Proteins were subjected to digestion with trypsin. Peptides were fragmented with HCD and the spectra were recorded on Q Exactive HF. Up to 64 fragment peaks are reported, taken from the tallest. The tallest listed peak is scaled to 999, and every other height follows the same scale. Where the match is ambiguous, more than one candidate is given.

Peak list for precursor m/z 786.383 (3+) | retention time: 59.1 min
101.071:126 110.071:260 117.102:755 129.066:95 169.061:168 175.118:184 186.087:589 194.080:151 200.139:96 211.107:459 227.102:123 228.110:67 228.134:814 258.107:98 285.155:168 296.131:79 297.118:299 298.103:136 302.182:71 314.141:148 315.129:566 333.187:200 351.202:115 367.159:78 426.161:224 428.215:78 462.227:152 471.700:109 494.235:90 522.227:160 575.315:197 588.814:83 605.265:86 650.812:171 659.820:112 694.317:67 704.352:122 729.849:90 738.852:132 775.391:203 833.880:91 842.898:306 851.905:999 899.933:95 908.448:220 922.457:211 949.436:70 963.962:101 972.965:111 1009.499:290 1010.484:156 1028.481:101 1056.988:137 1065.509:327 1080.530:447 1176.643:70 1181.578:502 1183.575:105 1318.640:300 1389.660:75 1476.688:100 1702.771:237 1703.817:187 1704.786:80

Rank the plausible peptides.
  VQGQELPESAHTASFAEIESAR (0.99)

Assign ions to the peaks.
imm(Q) (101.071); imm(H) (110.071); y1 (175.118); internal-QG (186.087); a2 (200.139); b2-NH3 (211.107); internal-PE (227.102); b2 (228.134); internal-QE (258.107); b3 (285.155); internal-GQE-H2O (297.118); internal-GQE (315.129); y3 (333.187); internal-GQEL (428.215); y4 (462.227); internal-PESAH (522.227); y5 (575.315); y12-H2O++ (650.812); y12++ (659.820); y6 (704.352); y14-H2O++ (729.849); y14++ (738.852); y7 (775.391); y16-H2O++ (842.898); y16++ (851.905); y17-NH3++ (899.933); y17++ (908.448); y8 (922.457); y18-H2O++ (963.962); y18++ (972.965); y9 (1009.499); y19-NH3++ (1028.481); y20-NH3++ (1056.988); y20++ (1065.509); y10 (1080.530); y11 (1181.578); y12 (1318.640); y13 (1389.660); y14 (1476.688); y16 (1702.771)

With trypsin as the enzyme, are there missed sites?
Zero missed sites.

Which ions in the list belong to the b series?
b2 and b3.

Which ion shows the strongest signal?
The peak at m/z 851.905 is the ion y16++, which here means the last 16 residues (PESAHTASFAEIESAR), charge 2+.